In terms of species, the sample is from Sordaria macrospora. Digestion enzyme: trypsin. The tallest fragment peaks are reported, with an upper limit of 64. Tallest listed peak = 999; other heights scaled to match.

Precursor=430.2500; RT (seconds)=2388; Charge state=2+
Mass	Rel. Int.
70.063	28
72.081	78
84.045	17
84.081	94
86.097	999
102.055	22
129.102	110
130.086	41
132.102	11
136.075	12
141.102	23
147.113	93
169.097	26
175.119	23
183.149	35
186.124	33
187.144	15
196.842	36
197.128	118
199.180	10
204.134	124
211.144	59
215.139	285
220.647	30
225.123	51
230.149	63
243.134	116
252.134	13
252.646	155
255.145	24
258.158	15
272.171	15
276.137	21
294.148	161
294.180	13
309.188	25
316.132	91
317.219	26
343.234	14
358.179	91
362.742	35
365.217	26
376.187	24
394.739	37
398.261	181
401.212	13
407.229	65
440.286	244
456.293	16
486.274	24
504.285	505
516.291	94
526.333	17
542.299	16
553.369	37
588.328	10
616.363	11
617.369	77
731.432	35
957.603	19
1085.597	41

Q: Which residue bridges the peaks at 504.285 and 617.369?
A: The difference is 113.084, which corresponds to leucine or isoleucine (L/I), residue mass 113.084.

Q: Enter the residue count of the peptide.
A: 7 residues.

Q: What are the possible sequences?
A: {"ELLPLM(ox)K": "confident, 98%"}

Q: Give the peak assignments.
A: imm. L/I at 86.097 | y4 at 504.285 | a2 at 215.139 | y4-CH4SO at 440.286 | y2 at 294.148 | y4²⁺ at 252.646 | b2 at 243.134 | y1-H2O at 129.102 | imm. K-NH3 at 84.081 | y1 at 147.113 | internal PLM(ox) at 358.179 | y5 at 617.369 | y3 at 407.229 | y2-CH4SO at 230.149 | internal LP at 211.144 | b2-H2O at 225.123 | y1-NH3 at 130.086 | y5-CH4SO at 553.369 | internal LP-CO at 183.149 | y4-CH4SO²⁺ at 220.647 | y5²⁺ at 309.188 | y4-H2O at 486.274 | a1 at 102.055 | y2-H2O at 276.137 | imm. E-H2O at 84.045 | y3-CH4SO at 343.234

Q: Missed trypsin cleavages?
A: None.

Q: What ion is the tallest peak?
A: m/z 86.097: imm. L/I, the immonium ion of leucine or isoleucine.